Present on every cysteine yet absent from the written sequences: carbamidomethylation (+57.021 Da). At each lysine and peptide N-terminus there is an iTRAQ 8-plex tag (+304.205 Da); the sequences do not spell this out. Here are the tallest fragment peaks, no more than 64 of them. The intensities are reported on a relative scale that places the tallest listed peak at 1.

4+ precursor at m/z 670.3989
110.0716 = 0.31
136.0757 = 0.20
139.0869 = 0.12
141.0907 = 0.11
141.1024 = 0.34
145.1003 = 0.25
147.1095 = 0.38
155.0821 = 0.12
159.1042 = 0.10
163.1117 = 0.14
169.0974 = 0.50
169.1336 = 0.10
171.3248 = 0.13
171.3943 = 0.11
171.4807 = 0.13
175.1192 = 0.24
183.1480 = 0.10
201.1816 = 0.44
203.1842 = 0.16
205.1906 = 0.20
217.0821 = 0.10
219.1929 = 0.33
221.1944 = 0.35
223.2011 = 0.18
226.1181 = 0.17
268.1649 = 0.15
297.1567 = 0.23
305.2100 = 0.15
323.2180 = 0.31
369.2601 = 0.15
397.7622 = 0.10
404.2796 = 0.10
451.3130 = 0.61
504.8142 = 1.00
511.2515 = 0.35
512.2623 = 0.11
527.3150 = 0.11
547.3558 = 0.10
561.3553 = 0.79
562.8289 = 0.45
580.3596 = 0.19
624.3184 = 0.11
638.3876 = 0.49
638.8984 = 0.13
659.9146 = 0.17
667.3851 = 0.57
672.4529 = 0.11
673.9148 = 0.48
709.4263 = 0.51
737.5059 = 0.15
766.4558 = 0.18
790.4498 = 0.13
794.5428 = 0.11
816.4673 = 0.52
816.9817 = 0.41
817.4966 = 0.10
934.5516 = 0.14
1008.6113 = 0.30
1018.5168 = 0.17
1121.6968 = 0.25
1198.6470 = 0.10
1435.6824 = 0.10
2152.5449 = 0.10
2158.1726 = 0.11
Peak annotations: 451.3130 is y1, 580.3596 is y2, 667.3851 is y3, 766.4558 is y4, 934.5516 is y6, 737.5059 is b1, 369.2601 is b1++, 794.5428 is b2, 397.7622 is b2++, 1008.6113 is b4, 504.8142 is b4++, 1121.6968 is b5, 561.3553 is b5++, 638.3876 is b7++, 673.9148 is b8++, 709.4263 is b9++, 816.4673 is b11++, 141.1024 is internal PA-CO, 169.0974 is internal PA, 217.0821 is internal SE, 226.1181 is internal PGA, 268.1649 is internal LPG, 305.2100 is whole tag
Candidates, best first: {"KGVN(deam)LPGAAVDLPAVSEK": "95%"}
Calculated mass: 2677.5782 Da | Share of listed intensity explained: 51% | Taxon: Capra hircus | Observed mass: 2677.566 Da

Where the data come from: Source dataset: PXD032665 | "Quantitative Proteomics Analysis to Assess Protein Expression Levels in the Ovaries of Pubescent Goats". The biological source of the sample is Capra hircus. Conditions of this sample: strain: Anhui white goat; material: ovary; itraq mix: prepubertal and pubertal ovaries. The proteins underwent trypsin digestion. Acquisition instrument: Q Exactive HF.